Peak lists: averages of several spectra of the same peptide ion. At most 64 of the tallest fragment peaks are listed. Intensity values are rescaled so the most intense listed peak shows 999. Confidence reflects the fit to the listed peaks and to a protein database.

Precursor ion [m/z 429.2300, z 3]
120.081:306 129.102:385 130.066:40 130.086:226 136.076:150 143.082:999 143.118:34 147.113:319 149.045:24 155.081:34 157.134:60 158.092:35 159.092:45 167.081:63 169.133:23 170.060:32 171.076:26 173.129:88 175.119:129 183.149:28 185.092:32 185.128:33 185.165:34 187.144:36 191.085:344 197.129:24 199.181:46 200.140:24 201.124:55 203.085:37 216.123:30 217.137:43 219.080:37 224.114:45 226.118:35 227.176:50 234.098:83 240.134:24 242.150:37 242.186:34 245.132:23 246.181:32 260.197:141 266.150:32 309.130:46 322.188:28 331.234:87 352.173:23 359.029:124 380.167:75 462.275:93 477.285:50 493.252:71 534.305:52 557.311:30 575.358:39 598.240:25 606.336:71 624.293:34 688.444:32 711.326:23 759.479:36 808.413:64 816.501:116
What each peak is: y1 = 147.113, y2 = 260.197, y3 = 331.234, y4 = 462.275, y5 = 575.358, y6 = 688.444, y7 = 759.479, y8 = 816.501, y9^2 = 477.285, y11^2 = 534.305, b2 = 219.080, b7 = 598.240, b8 = 711.326, y1-H2O = 129.102, y1-NH3 = 130.086, y2-H2O = 242.186, a2 = 191.085, int(GAL) = 242.150, int(GGHG) = 309.130
Proposed sequence: SMGGHGALIMALK (very strong)
Explained intensity: 39% | Protein match: S-formylglutathione hydrolase YeiG (yeiG, P33018) | Species: Escherichia coli | Residues the ladder does not order: S1-M2

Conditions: Source species: Escherichia coli. The data were collected using HCD fragmentation.